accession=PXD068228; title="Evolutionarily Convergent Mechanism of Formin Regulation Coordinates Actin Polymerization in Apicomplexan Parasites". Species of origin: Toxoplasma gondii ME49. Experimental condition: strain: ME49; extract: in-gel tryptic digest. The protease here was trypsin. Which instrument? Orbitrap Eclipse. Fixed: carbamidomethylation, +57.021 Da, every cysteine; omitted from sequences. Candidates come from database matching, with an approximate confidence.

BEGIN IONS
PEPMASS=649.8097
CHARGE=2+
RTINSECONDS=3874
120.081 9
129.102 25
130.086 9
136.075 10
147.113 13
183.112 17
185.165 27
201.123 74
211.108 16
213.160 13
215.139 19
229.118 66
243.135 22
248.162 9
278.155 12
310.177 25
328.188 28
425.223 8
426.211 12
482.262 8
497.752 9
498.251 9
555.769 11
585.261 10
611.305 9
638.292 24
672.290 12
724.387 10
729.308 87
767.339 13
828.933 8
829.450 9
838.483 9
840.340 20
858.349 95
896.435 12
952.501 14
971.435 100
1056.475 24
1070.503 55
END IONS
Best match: EVVLEGSCFMK (0.99)
Elemental formula: C56H91N13O18S2
Theoretical neutral mass: 1297.6046 Da
Precursor error: +0.2 ppm
Backbone bonds with an ion: 8 of 10
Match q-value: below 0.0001
Protein match: K Homology domain-containing protein (TGME49_241170, S8FAG1)
What each peak is:
imm(F)	120.081
y1-H2O	129.102
y1-NH3	130.086
y1	147.113
internal VL-CO	185.165
a2	201.123
b2-H2O	211.108
internal VL	213.160
internal LE-CO	215.139
b2	229.118
internal LE	243.135
y2	278.155
b3-H2O	310.177
b3	328.188
y3	425.223
y5	672.290
y6	729.308
y7-H2O	840.340
y7	858.349
y8	971.435
y9	1070.503